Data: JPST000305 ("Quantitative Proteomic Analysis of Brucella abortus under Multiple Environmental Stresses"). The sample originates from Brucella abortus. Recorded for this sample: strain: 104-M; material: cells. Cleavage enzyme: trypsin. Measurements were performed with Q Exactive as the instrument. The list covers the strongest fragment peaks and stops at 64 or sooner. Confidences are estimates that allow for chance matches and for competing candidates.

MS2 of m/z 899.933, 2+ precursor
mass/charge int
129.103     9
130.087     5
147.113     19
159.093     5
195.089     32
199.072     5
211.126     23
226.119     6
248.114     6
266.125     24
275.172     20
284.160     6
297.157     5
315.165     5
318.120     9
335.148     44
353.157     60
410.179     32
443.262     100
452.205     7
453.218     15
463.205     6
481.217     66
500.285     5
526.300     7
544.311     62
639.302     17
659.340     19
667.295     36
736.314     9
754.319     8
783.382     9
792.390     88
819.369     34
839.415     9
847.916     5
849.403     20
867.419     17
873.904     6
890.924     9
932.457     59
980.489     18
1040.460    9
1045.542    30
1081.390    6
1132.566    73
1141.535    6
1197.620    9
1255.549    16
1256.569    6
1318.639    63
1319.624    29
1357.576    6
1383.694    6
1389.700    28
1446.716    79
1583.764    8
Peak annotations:
- y1-H2O, 129.103
- y1-NH3, 130.087
- y1, 147.113
- imm. W, 159.093
- int. HG, 195.089
- b2-NH3, 199.072
- int. PAG, 226.119
- int. QH, 266.125
- y3, 275.172
- int. PAGA, 297.157
- b3-H2O, 335.148
- b3, 353.157
- b4, 410.179
- y5, 443.262
- int. HGAW, 452.205
- a5, 453.218
- b5-H2O, 463.205
- b5, 481.217
- int. WSIL, 500.285
- y6-H2O, 526.300
- y6, 544.311
- a6, 639.302
- y7, 659.340
- b6, 667.295
- b7-H2O, 736.314
- b7, 754.319
- y15-H2O²⁺, 783.382
- y15²⁺, 792.390
- y8, 819.369
- a8, 839.415
- y16-NH3²⁺, 847.916
- b8-H2O, 849.403
- b8, 867.419
- precursor-H2O²⁺, 890.924
- y9, 932.457
- b9, 980.489
- y10, 1045.542
- y11, 1132.566
- b11, 1255.549
- y12, 1318.639
- y13, 1389.700
- y14, 1446.716
- y15, 1583.764
Ranking:
* SQHGAWSILC(cam)DTPAGAK [99%]
Modified residues: carbamidomethylation on C10
Matched intensity: 90%
Taxon: Brucella abortus
Order not shown by the fragments: S1-Q2, P13-A14, G15-A16